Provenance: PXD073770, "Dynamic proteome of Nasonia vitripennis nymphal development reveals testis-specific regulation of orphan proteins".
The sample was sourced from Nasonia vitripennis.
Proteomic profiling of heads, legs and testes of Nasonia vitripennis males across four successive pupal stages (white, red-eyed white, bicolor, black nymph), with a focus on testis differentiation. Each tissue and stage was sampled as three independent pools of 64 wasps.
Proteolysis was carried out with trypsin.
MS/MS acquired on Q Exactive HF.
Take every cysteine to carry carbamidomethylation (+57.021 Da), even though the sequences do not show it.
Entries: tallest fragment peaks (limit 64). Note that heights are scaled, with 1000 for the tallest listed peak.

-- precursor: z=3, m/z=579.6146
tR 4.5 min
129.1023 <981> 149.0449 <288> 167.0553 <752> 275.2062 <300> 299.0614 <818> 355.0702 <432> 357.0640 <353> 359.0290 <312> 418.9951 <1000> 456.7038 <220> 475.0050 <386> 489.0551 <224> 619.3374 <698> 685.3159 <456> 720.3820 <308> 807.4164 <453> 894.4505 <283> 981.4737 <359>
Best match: KEGDSPAASSSTATGDKK
Estimated confidence: good, 90%
Competing matches: none found
PTMs: none | Molecular formula: C69H117N21O31 | Calculated mass: 1735.8224 Da | Mass error: -0.3 ppm | Share of listed intensity explained: 47% | Bonds covered: 7 of 17 | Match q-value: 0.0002 | Observed mass: 1735.822 Da
Fragment assignments:
129.1023 <981>[y1-H2O] 149.0449 <288>[unknown] 167.0553 <752>[unknown] 275.2062 <300>[y2] 299.0614 <818>[unknown] 355.0702 <432>[unknown] 357.0640 <353>[unknown] 359.0290 <312>[unknown] 418.9951 <1000>[unknown] 456.7038 <220>[b10-H2O 2+] 475.0050 <386>[unknown] 489.0551 <224>[unknown] 619.3374 <698>[y6] 685.3159 <456>[b7] 720.3820 <308>[y7] 807.4164 <453>[y8] 894.4505 <283>[y9] 981.4737 <359>[y10]